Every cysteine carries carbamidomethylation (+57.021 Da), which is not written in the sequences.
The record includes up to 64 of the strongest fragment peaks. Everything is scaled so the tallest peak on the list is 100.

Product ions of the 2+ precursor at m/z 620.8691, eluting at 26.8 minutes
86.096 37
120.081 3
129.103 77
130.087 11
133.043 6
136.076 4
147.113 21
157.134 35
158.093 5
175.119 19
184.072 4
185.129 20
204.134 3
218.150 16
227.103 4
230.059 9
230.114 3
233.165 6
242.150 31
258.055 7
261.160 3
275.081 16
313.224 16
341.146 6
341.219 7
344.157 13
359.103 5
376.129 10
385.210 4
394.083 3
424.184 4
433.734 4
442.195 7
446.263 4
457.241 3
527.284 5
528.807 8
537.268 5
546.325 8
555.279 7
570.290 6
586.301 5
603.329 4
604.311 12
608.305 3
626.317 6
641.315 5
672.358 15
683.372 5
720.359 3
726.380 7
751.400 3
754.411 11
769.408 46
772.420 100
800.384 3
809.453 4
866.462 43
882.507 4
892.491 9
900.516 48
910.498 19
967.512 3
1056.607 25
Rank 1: AIGVKPENTLAK, probability 99%
Modified residues: none
Bonds covered: 9 of 11
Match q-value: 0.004
Protein: Pyridine nucleotide-disulfide oxidoreductase (FUT82_17000, A0A0B7GSM5)
Residues: 240-251
Measured neutral mass: 1239.724 Da
Termini: one end was not made by the enzyme
Residues whose order the peaks leave open: A1-I2, P6-E7
Matched peaks: y(1) at 147.11, y(2) at 218.15, y(5) at 546.33, y(7) at 772.42, y(8) at 900.52, y(10) at 1056.61, y(10)++ at 528.81, b(2) at 185.13, b(3) at 242.15, b(4) at 341.22, b(8) at 809.45, b(9) at 910.50, y(1)-H2O at 129.10, y(1)-NH3 at 130.09, y(3)-H2O at 313.22, y(7)-H2O at 754.41, y(8)-H2O at 882.51, b(9)-H2O at 892.49, a(2) at 157.13, internal PE at 227.10, internal PEN at 341.15, internal PENT at 442.20, internal PENTL at 555.28, internal PENTLA at 626.32, immonium L/I at 86.10

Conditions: Cell pellets lysed in SDS/DTT with heating and sonication, FASP digestion with trypsin, desalted; nanoLC on a 50 cm C18 column with a 90 min gradient; Q Exactive data-dependent top-10 HCD. Recorded for this sample: organism: Treponema phagedenis; material: cell pellet. Peptides were generated by digestion with trypsin. Run on Q Exactive.